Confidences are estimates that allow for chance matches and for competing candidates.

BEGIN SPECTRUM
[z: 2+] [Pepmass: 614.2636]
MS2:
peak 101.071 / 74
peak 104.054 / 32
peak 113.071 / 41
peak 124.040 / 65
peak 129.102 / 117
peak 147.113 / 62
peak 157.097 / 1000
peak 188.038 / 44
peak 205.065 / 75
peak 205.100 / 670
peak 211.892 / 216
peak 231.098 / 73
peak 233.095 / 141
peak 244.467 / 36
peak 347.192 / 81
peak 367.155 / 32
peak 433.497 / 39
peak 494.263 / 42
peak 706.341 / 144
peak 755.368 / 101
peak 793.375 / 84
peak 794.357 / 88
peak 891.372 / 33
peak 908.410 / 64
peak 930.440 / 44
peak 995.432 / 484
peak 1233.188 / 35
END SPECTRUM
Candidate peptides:
* TMSDSPDFAEK (confidence 99%)
Monoisotopic mass: 1226.5125 Da
Error: +0.1 ppm
Explained intensity: 50%
Bonds covered: 7 of 10
Protein: Transcription termination factor Rho (rho, Q03222)
Protein positions: 385-395
Protein's organism: Bacillus subtilis
Neutral mass: 1226.513 Da
Order not fixed by the main ion series: T1-M2, P6-D7, A9-E10
Fragment assignments: 147.113 -> y1, 347.192 -> y3, 494.263 -> y4, 706.341 -> y6, 793.375 -> y7, 908.410 -> y8, 995.432 -> y9, 233.095 -> b2, 129.102 -> y1-H2O, 891.372 -> y8-NH3, 205.100 -> a2, 104.054 -> imm M

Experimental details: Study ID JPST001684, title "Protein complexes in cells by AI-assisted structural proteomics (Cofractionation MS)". organism=Bacillus subtilis subsp. subtilis str. 168. The digesting enzyme was trypsin. Data acquired on Q Exactive.